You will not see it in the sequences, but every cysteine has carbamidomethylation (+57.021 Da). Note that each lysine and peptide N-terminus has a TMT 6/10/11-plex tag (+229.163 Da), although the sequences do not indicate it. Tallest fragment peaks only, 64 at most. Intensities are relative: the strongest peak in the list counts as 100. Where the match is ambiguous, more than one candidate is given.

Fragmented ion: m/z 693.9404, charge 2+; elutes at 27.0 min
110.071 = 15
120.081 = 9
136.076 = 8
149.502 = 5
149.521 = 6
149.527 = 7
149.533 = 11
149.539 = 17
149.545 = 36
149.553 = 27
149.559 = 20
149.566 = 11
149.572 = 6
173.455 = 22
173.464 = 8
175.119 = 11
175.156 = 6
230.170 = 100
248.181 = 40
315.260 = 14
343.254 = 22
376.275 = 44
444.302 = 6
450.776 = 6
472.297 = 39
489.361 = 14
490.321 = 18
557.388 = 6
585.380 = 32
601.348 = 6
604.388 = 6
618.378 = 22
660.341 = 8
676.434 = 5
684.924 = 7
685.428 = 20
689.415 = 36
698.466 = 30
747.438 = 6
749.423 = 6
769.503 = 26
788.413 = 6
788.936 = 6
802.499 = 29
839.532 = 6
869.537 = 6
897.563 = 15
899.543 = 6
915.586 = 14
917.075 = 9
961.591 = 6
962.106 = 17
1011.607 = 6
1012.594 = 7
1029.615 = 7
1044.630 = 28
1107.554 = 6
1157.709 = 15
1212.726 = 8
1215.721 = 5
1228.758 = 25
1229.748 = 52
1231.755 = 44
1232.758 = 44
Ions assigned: 230.170 -> tag ion, 376.275 -> y1, 472.297 -> b2, 689.415 -> y4, 585.380 -> b3, 698.466 -> b4, 802.499 -> y5, 1044.630 -> y7, 769.503 -> b5, 343.254 -> b1, 618.378 -> y3, 685.428 -> precursor-NH3 2+, 490.321 -> y2, 897.563 -> b6, 315.260 -> a1, 915.586 -> y6, 1011.607 -> b7, 601.348 -> y3-NH3, 444.302 -> a2, 557.388 -> a3
Shortlist:
- LELLAQNK, probability 0.99
PTMs: only the fixed ones
Theoretical neutral mass: 1385.8648 Da
Matched intensity: 46%
Bonds covered: 7 of 7
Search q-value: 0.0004
Protein match: Centriole and centriolar satellite protein OFD1 (OFD1, O75665)
Precursor neutral mass: 1385.866 Da
Order not fixed by the main ion series: none

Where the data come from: The sample analysed here came from Homo sapiens. The sample: material: sperm from semen; clinical group: normal. Protein cleavage by trypsin. MS2 spectra: HCD, acquired on Orbitrap Fusion.